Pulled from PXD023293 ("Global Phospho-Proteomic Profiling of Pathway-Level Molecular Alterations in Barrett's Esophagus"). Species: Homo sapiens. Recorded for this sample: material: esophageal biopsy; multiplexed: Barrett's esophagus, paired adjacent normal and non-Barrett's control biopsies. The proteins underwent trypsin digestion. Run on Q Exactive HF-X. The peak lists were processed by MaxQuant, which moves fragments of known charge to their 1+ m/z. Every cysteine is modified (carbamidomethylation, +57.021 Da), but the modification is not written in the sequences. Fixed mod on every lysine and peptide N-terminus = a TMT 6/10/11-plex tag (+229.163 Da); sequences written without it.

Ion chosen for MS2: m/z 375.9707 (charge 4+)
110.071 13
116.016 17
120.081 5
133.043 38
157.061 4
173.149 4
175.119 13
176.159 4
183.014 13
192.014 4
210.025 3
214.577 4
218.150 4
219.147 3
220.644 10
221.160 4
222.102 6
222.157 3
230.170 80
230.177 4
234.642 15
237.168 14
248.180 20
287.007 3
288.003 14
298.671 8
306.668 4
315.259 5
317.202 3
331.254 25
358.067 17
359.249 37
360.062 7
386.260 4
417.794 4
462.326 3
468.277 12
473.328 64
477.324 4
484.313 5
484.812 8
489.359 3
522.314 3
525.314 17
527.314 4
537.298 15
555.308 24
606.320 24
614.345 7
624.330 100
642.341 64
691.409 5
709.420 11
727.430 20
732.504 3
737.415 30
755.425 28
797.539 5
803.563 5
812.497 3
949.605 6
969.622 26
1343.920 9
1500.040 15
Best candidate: THSSLLCPK
How sure: confident
Could also be: n/a
Modified residues: only the fixed ones
Formula: C60[13C]8H115N15[15N]2O18S
Share of listed intensity explained: 60%
Cleavages seen: 5 of 8
From protein: Alpha-2-macroglobulin-like protein 1 (A2ML1, A8K2U0)
Protein positions: 913-921
Organism: Homo sapiens
Precursor neutral mass: 1499.854 Da
Residues whose order the peaks leave open: T1-H2, L6-C7, P8-K9
Identified fragments:
110.071 → immonium H
133.043 → immonium C(cam)
230.170 → tag ion
234.642 → b(2)++
237.168 → y(2)++
359.249 → y(1)-NH3
468.277 → b(2)
473.328 → y(2)
527.314 → a(3)
537.298 → b(3)-H2O
555.308 → b(3)
614.345 → a(4)
624.330 → b(4)-H2O
642.341 → b(4)
727.430 → a(5)
737.415 → b(5)-H2O
755.425 → b(5)